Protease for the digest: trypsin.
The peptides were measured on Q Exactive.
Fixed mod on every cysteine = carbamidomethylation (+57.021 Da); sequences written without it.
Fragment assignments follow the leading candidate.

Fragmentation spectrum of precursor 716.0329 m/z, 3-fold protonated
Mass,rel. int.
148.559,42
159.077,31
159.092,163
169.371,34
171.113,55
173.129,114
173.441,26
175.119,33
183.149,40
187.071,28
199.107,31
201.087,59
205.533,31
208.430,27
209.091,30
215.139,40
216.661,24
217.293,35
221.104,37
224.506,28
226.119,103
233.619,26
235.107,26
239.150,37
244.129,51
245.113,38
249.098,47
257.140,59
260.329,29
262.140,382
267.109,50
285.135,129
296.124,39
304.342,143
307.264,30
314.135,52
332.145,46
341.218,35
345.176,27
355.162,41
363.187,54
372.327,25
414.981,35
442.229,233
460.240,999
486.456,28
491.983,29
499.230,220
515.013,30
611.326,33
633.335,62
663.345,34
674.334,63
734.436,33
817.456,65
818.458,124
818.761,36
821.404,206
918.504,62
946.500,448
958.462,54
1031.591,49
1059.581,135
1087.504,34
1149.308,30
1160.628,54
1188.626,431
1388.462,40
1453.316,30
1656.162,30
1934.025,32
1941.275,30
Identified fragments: y2 +DK at 262.140; y3 +T at 363.187; y4 +P at 460.240; y6 +VD at 674.334; y7 +F at 821.404; y8 +H at 958.462; y9 +E at 1087.504; b5 at 633.335; b7 +LA at 817.456; b8 +E at 946.500; b9 +I at 1059.581; b10 +E at 1188.626; b11^2 +H at 663.345; y2-H2O at 244.129; y2-NH3 at 245.113; y3-H2O at 345.176; y4-H2O at 442.229; b2-NH3 at 239.150; a8 at 918.504; a9 at 1031.591; a10 at 1160.628; int PT-CO at 171.113; int PT at 199.107; int AE at 201.087; int TL at 215.139; int EH-H2O at 249.098; int HF-CO at 257.140; int EH at 267.109; int HF at 285.135; int DPT-H2O at 296.124; int DPT at 314.135; int HFVD at 499.230
Putative peptide: VREFTLAEIEHFVDPTDK, 0.99
Modified residues: none
Elemental formula: C97H148N24O31
Calculated mass: 2145.0742 Da
Precursor error: +1.2 ppm
Matched intensity: 71%
Bond coverage: 10 of 17
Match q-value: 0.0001
Observed mass: 2145.077 Da
Order taken from the database: V1-T5, L6-A7, V13-D14, D17-K18